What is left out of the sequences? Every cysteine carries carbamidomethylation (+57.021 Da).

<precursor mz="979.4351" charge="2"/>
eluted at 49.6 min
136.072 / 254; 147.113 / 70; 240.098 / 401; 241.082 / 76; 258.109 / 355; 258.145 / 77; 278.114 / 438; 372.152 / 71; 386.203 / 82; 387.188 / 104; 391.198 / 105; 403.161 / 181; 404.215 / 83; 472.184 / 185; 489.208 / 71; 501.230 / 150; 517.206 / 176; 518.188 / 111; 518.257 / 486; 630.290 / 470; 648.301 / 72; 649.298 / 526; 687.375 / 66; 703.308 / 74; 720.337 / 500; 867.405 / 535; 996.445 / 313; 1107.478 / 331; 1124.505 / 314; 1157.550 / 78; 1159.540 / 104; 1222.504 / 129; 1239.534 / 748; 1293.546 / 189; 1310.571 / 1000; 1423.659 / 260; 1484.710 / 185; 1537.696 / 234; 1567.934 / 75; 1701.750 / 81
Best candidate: EQYNLAN[+0.9840]QEFAMNQEK, probability 0.98
Modified residues: deamidation on N7
Intensity explained: 89%
Bonds covered: 13 of 15
Measured neutral mass: 1956.856 Da
Marked peaks: 147.113 y1, 240.098 b2-H2O, 241.082 b2-NH3, 258.109 b2, 258.145 y2-H2O, 278.114 internal-YN, 372.152 internal-NQE, 386.203 y3-H2O, 387.188 y3-NH3, 391.198 internal-YNL, 403.161 b3-H2O, 404.215 y3, 501.230 y4-NH3, 517.206 b4-H2O, 518.188 b4-NH3, 518.257 y4, 630.290 b5-H2O, 648.301 b5, 649.298 y5, 703.308 y6-NH3, 720.337 y6, 867.405 y7, 996.445 y8, 1107.478 y9-NH3, 1124.505 y9, 1222.504 y10-NH3, 1239.534 y10, 1293.546 y11-NH3, 1310.571 y11, 1423.659 y12, 1537.696 y13

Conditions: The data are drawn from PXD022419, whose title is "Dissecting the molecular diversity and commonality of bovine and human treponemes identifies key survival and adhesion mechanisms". Sample details: organism: Treponema phagedenis; material: cell pellet. The peptides come from proteins digested with trypsin. Mass spectrometer used: Q Exactive.